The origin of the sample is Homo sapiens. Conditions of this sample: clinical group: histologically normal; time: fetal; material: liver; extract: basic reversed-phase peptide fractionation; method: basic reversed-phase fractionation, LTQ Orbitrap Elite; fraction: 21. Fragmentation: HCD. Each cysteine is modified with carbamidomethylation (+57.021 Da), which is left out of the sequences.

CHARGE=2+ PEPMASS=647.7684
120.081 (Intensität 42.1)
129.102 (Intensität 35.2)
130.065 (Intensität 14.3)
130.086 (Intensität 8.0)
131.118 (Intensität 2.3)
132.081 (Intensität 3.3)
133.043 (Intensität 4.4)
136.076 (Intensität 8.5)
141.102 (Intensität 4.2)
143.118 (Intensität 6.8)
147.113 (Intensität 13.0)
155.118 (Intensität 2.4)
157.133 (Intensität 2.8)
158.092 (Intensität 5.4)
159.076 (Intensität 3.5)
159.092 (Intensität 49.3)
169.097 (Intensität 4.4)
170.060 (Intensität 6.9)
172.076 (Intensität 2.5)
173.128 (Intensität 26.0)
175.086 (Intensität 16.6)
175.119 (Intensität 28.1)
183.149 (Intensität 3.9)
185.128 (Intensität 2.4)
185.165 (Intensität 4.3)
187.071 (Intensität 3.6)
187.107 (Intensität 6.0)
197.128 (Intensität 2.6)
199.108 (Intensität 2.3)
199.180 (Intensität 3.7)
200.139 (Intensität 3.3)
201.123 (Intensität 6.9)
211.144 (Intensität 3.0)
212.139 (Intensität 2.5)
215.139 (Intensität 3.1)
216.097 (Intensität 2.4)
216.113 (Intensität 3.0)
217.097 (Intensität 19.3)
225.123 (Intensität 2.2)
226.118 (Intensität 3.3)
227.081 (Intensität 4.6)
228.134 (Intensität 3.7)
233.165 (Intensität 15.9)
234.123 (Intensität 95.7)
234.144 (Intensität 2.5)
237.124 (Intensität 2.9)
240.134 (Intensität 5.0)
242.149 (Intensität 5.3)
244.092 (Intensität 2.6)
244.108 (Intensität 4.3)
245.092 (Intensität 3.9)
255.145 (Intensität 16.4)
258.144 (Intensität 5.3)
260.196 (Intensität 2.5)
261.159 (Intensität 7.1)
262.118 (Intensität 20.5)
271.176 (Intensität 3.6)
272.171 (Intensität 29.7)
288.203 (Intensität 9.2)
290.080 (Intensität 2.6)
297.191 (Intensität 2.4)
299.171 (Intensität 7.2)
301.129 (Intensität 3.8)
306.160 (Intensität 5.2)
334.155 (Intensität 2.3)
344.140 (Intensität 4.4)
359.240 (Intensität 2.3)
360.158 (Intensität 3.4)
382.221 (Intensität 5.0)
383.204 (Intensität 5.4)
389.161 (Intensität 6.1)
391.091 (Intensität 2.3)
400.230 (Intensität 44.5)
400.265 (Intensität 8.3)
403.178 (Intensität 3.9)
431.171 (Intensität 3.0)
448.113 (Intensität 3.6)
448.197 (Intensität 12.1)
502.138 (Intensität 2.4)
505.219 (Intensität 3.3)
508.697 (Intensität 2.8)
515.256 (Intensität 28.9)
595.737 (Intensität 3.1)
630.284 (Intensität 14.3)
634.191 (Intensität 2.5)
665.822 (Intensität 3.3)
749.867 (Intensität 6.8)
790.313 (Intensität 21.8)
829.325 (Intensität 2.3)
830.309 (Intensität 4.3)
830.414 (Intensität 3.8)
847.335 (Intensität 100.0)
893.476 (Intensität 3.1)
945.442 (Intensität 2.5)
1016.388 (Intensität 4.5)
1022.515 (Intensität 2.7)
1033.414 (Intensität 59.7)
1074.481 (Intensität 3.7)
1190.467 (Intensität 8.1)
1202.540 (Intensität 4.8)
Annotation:
175.12: y1
272.17: y2
400.23: y3
515.26: y4
630.28: y5
790.31: y6
847.34: y7
1033.41: y8
262.12: b2
448.20: b3
505.22: b4
158.09: y1-17
255.15: y2-17
382.22: y3-18
383.20: y3-17
829.33: y7-18
830.31: y7-17
1016.39: y8-17
508.70: y8-17^2
244.11: b2-18
245.09: b2-17
431.17: b3-17
234.12: a2
216.10: int. DQ-28
226.12: int. QP
244.09: int. DQ
306.16: int. FW-28
334.16: int. FW
391.09: int. CDD
448.11: int. GCDD
120.08: Imm-F
133.04: Imm-C(cam)
159.09: Imm-W
Peptide call: NFWGCDDQPR - 99%
Modified residues: only the fixed ones
Elemental formula: C55H75N17O18S
Calculated monoisotopic mass: 1293.5197 Da
Error: +2.0 ppm
Source protein: Alanine--glyoxylate aminotransferase (AGXT, P21549)
Organism: Homo sapiens
Precursor neutral mass: 1293.522 Da